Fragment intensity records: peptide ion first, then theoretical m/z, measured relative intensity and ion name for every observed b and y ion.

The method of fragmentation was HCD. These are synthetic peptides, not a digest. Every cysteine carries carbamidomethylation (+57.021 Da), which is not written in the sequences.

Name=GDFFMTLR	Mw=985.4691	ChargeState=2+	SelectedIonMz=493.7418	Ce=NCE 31
peak_mz      Relative [%] Annotation
929.455      0.1          y7
814.428      18.3         y6
812.365      0.4          b7
699.281      0.3          b6
667.360      86.4         y5
598.233      0.2          b5
520.291      100.0        y4
467.193      1.0          b4
407.718      0.9          y6 2+
389.251      33.3         y3
334.183      1.4          y5 2+
320.124      20.5         b3
288.203      13.0         y2
260.649      0.2          y4 2+
175.119      21.5         y1
173.056      14.4         b2

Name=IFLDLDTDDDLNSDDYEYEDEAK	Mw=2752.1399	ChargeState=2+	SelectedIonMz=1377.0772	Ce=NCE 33
peak_mz      Relative [%] Annotation
1705.671     10.1         y14
1590.644     10.2         y13
1477.560     26.4         y12
1363.517     21.1         y11
1276.485     11.2         y10
1163.510     10.3         b10
1161.458     19.6         y9
1046.431     27.1         y8
883.368      21.6         y7
754.325      50.2         y6
591.262      30.2         y5
489.271      46.5         b4
462.219      33.0         y4
374.244      13.1         b3
347.193      12.7         y3
261.160      100.0        b2
218.150      12.6         y2

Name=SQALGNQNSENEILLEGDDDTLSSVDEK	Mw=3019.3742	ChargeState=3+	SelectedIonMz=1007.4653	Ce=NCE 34
peak_mz      Relative [%] Annotation
1522.676     22.9         y14
1498.713     11.1         b14
1409.591     63.3         y13
1385.629     19.1         b13
1282.578     25.1         y23 2+
1280.549     98.4         y12
1272.545     65.5         b12
1223.527     22.5         y11
1108.500     32.4         y10
993.474      20.5         y9
878.447      25.5         y8
813.385      13.4         b8
777.399      33.5         y7
699.342      17.9         b7
664.315      100.0        y6
577.283      52.1         y5
490.251      35.7         y4
400.219      27.6         b4
391.182      59.5         y3
287.135      95.8         b3
276.155      36.7         y2
216.098      90.9         b2
147.113      33.3         y1

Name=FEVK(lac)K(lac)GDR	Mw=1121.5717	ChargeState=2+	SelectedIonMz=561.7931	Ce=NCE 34
peak_mz      Relative [%] Annotation
975.511      26.4         y7
846.468      100.0        y6
747.400      71.4         y5
576.303      1.7          b4
547.283      50.0         y4
488.259      0.6          y7 2+
423.738      11.0         y6 2+
417.224      1.3          b6 2+
376.187      3.2          b3
374.203      9.2          y5 2+
347.167      27.6         y3
290.146      2.2          y2
277.118      54.6         b2
175.119      28.2         y1

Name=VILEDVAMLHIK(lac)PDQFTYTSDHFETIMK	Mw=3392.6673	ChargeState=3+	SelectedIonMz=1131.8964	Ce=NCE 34
peak_mz      Relative [%] Annotation
1959.879     20.3         y16
1472.673     15.3         y12
1434.802     21.2         b12
1371.625     14.0         y11
1327.635     23.3         y21 2+
1208.562     50.0         y10
1205.573     18.8         y19 2+
1107.514     24.4         y9
905.455      34.4         y7
570.313      20.0         b5
453.231      21.5         y7 2+
326.244      17.3         b3
278.153      39.5         y2
213.160      100.0        b2
147.113      43.9         y1

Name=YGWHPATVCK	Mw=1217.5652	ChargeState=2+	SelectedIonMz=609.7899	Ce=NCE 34
peak_mz      Relative [%] Annotation
1072.467     3.6          b9
1055.509     2.1          y9
998.488      1.8          y8
912.436      9.3          b8
813.368      6.2          b7
812.408      14.1         y7
712.320      3.2          b6
675.349      100.0        y6
641.283      1.3          b5
578.297      9.7          y5
544.230      23.8         b4
528.258      7.2          y9 2+
507.260      9.6          y4
499.747      2.1          y8 2+
407.171      3.5          b3
406.708      15.1         y7 2+
406.212      9.0          y3
338.178      15.8         y6 2+
307.143      47.0         y2
221.092      0.7          b2
147.113      17.1         y1

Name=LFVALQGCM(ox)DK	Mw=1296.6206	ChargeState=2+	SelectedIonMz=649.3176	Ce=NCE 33
peak_mz      Relative [%] Annotation
592.776      2.8          y10 2+
431.265      10.7         b4
409.175      4.7          y3
360.228      20.2         b3
262.140      4.7          y2
261.160      100.0        b2
147.113      20.4         y1

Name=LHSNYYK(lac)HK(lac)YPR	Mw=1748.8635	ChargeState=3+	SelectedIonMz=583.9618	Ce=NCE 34
peak_mz      Relative [%] Annotation
1298.653     10.1         y8
1135.589     32.2         y7
978.468      5.5          b7
972.526      38.5         y6
818.897      6.6          y11 2+
778.352      4.8          b6
772.410      86.0         y5
750.367      60.6         y10 2+
706.852      12.5         y9 2+
649.830      14.0         y8 2+
635.351      75.4         y4
615.289      8.4          b5
568.298      8.6          y7 2+
486.767      15.3         y6 2+
435.235      43.2         y3
386.709      26.1         y5 2+
338.182      20.6         b3
272.172      36.5         y2
251.150      100.0        b2
175.119      42.0         y1

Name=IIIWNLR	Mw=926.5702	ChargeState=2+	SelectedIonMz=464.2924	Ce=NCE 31
peak_mz      Relative [%] Annotation
814.493      14.8         y6
701.409      100.0        y5
588.325      44.2         y4
526.339      0.8          b4
402.246      11.0         y3
351.208      5.2          y5 2+
340.259      1.2          b3
294.666      0.7          y4 2+
288.203      4.7          y2
227.175      37.5         b2
175.119      9.8          y1